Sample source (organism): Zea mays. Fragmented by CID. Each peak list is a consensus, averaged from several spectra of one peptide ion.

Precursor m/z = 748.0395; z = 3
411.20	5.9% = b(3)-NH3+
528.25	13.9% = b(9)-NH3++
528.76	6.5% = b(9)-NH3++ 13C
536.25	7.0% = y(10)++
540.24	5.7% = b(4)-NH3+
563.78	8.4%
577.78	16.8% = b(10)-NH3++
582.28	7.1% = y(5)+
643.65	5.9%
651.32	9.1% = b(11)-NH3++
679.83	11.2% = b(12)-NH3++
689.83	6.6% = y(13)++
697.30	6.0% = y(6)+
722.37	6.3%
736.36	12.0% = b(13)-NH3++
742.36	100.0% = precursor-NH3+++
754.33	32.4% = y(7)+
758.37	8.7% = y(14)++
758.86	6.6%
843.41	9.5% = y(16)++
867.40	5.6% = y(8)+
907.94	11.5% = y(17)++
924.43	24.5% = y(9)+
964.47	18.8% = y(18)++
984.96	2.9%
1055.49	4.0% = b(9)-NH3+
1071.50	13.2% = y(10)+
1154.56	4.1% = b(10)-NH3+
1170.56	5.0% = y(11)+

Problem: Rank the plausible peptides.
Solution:
1. QWLEGIHHAVFGLGDSGYQK, secure

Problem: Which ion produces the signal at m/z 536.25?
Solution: The peak at m/z 536.25 is the ion y(10)++, which here means the last 10 residues (FGLGDSGYQK), charge 2+.